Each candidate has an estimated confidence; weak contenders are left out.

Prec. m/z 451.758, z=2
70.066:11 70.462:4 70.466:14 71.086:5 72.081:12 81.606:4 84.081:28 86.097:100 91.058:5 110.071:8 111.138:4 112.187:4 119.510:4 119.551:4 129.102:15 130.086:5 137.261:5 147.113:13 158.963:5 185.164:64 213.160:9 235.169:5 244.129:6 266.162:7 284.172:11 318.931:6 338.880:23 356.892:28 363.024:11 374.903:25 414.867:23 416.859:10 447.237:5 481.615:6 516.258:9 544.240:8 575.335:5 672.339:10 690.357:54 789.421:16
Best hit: IVDKYHK, 99%
PTMs: none; Matched intensity: 62%; Cleavages seen: 6 of 6; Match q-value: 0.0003; Precursor neutral mass: 901.501 Da
Peaks accounted for: 147.113 y1; 284.172 y2; 447.237 y3; 575.335 y4; 690.357 y5; 789.421 y6; 213.160 b2; 129.102 y1-H2O; 130.086 y1-NH3; 266.162 y2-H2O; 672.339 y5-H2O; 185.164 a2; 244.129 int(DK); 72.081 imm V; 84.081 imm K-NH3; 86.097 imm L/I; 110.071 imm H

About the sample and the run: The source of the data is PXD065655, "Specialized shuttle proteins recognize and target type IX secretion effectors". The sample was taken from Flavobacterium johnsoniae. Experimental condition: strain: CJ1827 (streptomycin-resistant derivative of ATCC 17061); material: cell lysate; medium: Casitone Yeast Extract (CYE); extract: anti-GFP co-immunoprecipitation after DSSO cross-linking. Proteins were subjected to digestion with trypsin. Spectra were acquired on Q Exactive Plus. Fragments with a clear isotope pattern were recalculated as singly charged ions.